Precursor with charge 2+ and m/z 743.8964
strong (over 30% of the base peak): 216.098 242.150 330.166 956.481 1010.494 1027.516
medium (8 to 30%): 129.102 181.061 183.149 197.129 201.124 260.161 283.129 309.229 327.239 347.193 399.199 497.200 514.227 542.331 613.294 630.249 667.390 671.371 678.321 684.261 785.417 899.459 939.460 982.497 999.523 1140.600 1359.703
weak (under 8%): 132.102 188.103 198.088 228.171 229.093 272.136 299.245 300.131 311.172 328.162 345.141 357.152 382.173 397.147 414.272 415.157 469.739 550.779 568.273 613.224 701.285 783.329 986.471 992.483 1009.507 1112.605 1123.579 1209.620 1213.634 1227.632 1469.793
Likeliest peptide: KVVSQENNGAISQL
Certainty: confident
Not ruled out: nothing close
Calculated mass: 1485.7787 Da; Share of listed intensity explained: 66%; Bond coverage: 12 of 13; Protein's organism: Caenorhabditis elegans
Marked peaks:
132.102 → y1
260.161 → y2
347.193 → y3
228.171 → b2
327.239 → b3
414.272 → b4
542.331 → b5
671.371 → b6
785.417 → b7
899.459 → b8
956.481 → b9
1027.516 → b10
1140.600 → b11
1227.632 → b12
242.150 → y2-18
330.166 → y3-17
309.229 → b3-18
939.460 → b9-17
469.739 → b9-18^2
1009.507 → b10-18
1010.494 → b10-17
1123.579 → b11-17
1209.620 → b12-18
299.245 → a3
999.523 → a10
1112.605 → a11
188.103 → int. SQ-28
198.088 → int. SQ-18
201.124 → int. IS
216.098 → int. SQ
229.093 → int. NN
345.141 → int. SQE
357.152 → int. NNGA
415.157 → int. ENNG

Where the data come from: The analysed material came from Caenorhabditis elegans. Sample conditions: strain: syp-4::ha(ie29); gfp::cosa-1(meIs8); genotype: HA-tagged SYP-4, GFP-tagged COSA-1; material: meiotic nuclei from germline; time: young adult (48 hours after L1); medium: peptone-enriched nematode growth medium with E. coli OP50; treatment: bait: anti-HA antibody (SYP-4::HA); extract: anti-HA immunoprecipitation, in-gel digestion. The digesting enzyme was chymotrypsin.